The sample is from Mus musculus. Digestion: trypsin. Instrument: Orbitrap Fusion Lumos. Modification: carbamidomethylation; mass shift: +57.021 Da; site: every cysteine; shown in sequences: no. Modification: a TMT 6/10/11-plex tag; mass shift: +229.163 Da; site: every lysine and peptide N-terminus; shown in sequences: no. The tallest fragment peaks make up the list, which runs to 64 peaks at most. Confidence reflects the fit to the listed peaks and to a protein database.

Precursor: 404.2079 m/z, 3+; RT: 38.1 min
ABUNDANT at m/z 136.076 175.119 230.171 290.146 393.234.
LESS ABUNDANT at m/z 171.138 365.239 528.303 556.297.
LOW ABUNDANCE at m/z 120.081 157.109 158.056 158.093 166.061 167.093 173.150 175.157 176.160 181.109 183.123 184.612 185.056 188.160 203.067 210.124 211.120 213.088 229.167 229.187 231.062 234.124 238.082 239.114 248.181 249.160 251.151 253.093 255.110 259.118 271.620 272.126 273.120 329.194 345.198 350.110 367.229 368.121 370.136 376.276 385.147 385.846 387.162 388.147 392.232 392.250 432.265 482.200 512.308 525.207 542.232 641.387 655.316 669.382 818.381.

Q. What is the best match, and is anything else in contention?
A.
1. YYLHDDR (99%)

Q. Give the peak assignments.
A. {"136.076": "Imm-Y", "157.109": "y1-H2O+", "158.093": "y1-NH3+", "175.119": "y1+", "203.067": "internal-DD-CO", "230.171": "cleaved tag", "231.062": "internal-DD", "251.151": "internal-LH", "253.093": "internal-HD", "271.620": "y4++", "273.120": "y2-NH3+", "290.146": "y2+", "365.239": "a1+", "368.121": "internal-HDD", "387.162": "y3-H2O+", "388.147": "y3-NH3+", "393.234": "b1+", "525.207": "y4-NH3+", "528.303": "a2+", "542.232": "y4+", "556.297": "b2+", "641.387": "a3+", "655.316": "y5+", "669.382": "b3+", "818.381": "y6+"}

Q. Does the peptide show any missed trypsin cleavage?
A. Zero missed sites.

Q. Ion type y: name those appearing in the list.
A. y1, y2, y4, y5 and y6.

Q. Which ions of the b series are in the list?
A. b1, b2 and b3.